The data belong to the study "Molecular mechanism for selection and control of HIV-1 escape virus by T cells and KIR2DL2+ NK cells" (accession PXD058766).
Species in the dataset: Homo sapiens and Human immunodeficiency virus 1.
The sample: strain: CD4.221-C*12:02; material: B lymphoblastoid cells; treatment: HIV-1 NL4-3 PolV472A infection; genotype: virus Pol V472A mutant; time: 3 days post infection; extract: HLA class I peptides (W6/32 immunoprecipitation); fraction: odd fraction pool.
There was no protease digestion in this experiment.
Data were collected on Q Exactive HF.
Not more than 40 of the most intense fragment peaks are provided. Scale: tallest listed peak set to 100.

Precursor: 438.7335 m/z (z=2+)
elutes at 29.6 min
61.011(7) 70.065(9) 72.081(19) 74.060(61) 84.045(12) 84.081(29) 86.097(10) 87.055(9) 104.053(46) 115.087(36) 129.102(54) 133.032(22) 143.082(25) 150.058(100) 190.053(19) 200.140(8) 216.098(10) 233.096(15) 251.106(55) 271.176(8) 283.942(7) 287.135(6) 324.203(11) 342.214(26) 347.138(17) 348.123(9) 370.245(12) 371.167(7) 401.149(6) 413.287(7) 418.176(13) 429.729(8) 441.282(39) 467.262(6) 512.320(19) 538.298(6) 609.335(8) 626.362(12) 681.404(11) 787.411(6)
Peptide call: AAKAVANTM
Certainty: 99%
PTMs: none
Chemical formula: C36H65N11O12S
Calculated monoisotopic mass: 875.4535 Da
Mass error: -1.2 ppm
Backbone bonds with an ion: 7 of 8
Protein: T-complex protein 1 subunit epsilon (CCT5, P48643)
Location: 40-48
Species: Homo sapiens
Residues the ladder does not order: none
Peak identities: 72.081 Imm-V, 74.060 Imm-T, 84.081 Imm-K-NH3, 87.055 Imm-N, 104.053 Imm-M, 115.087 a2, 143.082 b2, 150.058 y1, 200.140 internal AK, 216.098 internal NT, 233.096 y2-H2O, 251.106 y2, 271.176 b3, 287.135 internal ANT, 324.203 b4-H2O, 342.214 b4, 347.138 y3-H2O, 348.123 y3-NH3, 370.245 internal AKAV, 413.287 a5, 418.176 y4-H2O, 429.729 precursor-H2O^2, 441.282 b5, 512.320 b6, 609.335 b7-NH3, 626.362 b7, 787.411 y8-H2O